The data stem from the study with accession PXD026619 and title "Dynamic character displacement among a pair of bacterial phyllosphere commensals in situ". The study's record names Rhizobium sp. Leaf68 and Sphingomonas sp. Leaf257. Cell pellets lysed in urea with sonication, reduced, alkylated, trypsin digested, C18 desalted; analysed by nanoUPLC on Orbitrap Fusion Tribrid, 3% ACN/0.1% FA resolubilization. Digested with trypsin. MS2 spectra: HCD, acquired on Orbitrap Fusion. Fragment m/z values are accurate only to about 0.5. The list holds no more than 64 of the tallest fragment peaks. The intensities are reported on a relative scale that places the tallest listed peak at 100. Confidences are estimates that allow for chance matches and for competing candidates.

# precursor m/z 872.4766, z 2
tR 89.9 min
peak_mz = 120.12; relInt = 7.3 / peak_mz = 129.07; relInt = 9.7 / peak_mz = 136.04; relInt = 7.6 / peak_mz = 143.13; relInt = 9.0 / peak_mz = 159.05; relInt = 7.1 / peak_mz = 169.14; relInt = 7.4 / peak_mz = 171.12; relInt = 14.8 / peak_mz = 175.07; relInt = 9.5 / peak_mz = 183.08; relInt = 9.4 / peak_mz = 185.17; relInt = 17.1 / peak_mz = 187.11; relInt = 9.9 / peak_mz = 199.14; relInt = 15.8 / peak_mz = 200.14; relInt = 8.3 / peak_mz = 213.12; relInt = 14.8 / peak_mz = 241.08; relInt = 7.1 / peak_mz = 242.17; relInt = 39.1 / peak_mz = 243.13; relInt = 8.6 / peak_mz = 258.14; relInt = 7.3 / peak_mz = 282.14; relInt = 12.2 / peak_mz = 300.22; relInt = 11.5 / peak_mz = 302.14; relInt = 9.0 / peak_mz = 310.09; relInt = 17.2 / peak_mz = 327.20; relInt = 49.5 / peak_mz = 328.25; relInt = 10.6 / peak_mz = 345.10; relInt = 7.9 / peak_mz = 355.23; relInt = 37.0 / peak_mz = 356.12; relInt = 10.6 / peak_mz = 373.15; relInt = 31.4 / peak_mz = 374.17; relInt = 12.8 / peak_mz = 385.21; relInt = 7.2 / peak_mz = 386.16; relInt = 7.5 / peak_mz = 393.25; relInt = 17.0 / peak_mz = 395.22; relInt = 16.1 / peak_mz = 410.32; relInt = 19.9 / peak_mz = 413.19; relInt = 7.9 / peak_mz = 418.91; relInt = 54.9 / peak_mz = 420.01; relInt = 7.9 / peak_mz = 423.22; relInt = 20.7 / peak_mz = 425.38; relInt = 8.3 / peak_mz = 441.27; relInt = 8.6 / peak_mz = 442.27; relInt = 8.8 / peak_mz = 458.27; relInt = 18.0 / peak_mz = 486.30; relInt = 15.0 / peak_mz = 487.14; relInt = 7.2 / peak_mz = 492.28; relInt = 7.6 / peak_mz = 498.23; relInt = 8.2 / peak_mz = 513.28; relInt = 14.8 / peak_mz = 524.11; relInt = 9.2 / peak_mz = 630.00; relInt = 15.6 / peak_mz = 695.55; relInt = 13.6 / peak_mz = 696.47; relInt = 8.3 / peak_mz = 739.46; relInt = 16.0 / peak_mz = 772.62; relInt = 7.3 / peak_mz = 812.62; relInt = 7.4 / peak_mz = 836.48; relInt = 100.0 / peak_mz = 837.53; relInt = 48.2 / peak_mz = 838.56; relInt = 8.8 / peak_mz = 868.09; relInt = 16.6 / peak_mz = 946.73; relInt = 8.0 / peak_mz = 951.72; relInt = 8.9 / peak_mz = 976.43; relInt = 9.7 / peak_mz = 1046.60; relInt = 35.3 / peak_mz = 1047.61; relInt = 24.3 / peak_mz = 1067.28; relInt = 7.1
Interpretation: ALGLMPDPLPPEAPVAR
Assignment confidence: secure
PTMs: none
Chemical formula: C79H130N20O22S
Error: -0.2 ppm
Explained intensity: 53%
Backbone bonds with an ion: 11 of 16
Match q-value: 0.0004
Source protein: 6-phosphogluconolactonase (pgl, A0ABU5LP17)
Precursor neutral mass: 1742.939 Da
Identified fragments:
peak_mz = 120.12; relInt = 7.3; label = ? / peak_mz = 129.07; relInt = 9.7; label = ? / peak_mz = 136.04; relInt = 7.6; label = ? / peak_mz = 143.13; relInt = 9.0; label = ? / peak_mz = 159.05; relInt = 7.1; label = ? / peak_mz = 169.14; relInt = 7.4; label = ? / peak_mz = 171.12; relInt = 14.8; label = ? / peak_mz = 175.07; relInt = 9.5; label = y_1 / peak_mz = 183.08; relInt = 9.4; label = ? / peak_mz = 185.17; relInt = 17.1; label = b_2 / peak_mz = 187.11; relInt = 9.9; label = ? / peak_mz = 199.14; relInt = 15.8; label = ? / peak_mz = 200.14; relInt = 8.3; label = ? / peak_mz = 213.12; relInt = 14.8; label = ? / peak_mz = 241.08; relInt = 7.1; label = ? / peak_mz = 242.17; relInt = 39.1; label = b_3 / peak_mz = 243.13; relInt = 8.6; label = ? / peak_mz = 258.14; relInt = 7.3; label = ? / peak_mz = 282.14; relInt = 12.2; label = ? / peak_mz = 300.22; relInt = 11.5; label = ? / peak_mz = 302.14; relInt = 9.0; label = ? / peak_mz = 310.09; relInt = 17.2; label = ? / peak_mz = 327.20; relInt = 49.5; label = y_3-H2O or a_4 / peak_mz = 328.25; relInt = 10.6; label = ? / peak_mz = 345.10; relInt = 7.9; label = y_3 / peak_mz = 355.23; relInt = 37.0; label = b_4 / peak_mz = 356.12; relInt = 10.6; label = b_4 M+1 / peak_mz = 373.15; relInt = 31.4; label = ? / peak_mz = 374.17; relInt = 12.8; label = ? / peak_mz = 385.21; relInt = 7.2; label = ? / peak_mz = 386.16; relInt = 7.5; label = ? / peak_mz = 393.25; relInt = 17.0; label = ? / peak_mz = 395.22; relInt = 16.1; label = ? / peak_mz = 410.32; relInt = 19.9; label = ? / peak_mz = 413.19; relInt = 7.9; label = ? / peak_mz = 418.91; relInt = 54.9; label = y_8++ / peak_mz = 420.01; relInt = 7.9; label = ? / peak_mz = 423.22; relInt = 20.7; label = ? / peak_mz = 425.38; relInt = 8.3; label = ? / peak_mz = 441.27; relInt = 8.6; label = ? / peak_mz = 442.27; relInt = 8.8; label = y_4 / peak_mz = 458.27; relInt = 18.0; label = a_5 / peak_mz = 486.30; relInt = 15.0; label = b_5 / peak_mz = 487.14; relInt = 7.2; label = ? / peak_mz = 492.28; relInt = 7.6; label = ? / peak_mz = 498.23; relInt = 8.2; label = ? / peak_mz = 513.28; relInt = 14.8; label = y_5 / peak_mz = 524.11; relInt = 9.2; label = y_10++ / peak_mz = 630.00; relInt = 15.6; label = y_12++ / peak_mz = 695.55; relInt = 13.6; label = y_13++ / peak_mz = 696.47; relInt = 8.3; label = ? / peak_mz = 739.46; relInt = 16.0; label = y_7 / peak_mz = 772.62; relInt = 7.3; label = ? / peak_mz = 812.62; relInt = 7.4; label = ? / peak_mz = 836.48; relInt = 100.0; label = y_8 / peak_mz = 837.53; relInt = 48.2; label = y_8 M+1 / peak_mz = 838.56; relInt = 8.8; label = ? / peak_mz = 868.09; relInt = 16.6; label = ? / peak_mz = 946.73; relInt = 8.0; label = ? / peak_mz = 951.72; relInt = 8.9; label = ? / peak_mz = 976.43; relInt = 9.7; label = ? / peak_mz = 1046.60; relInt = 35.3; label = y_10 / peak_mz = 1047.61; relInt = 24.3; label = y_10 M+1 / peak_mz = 1067.28; relInt = 7.1; label = ?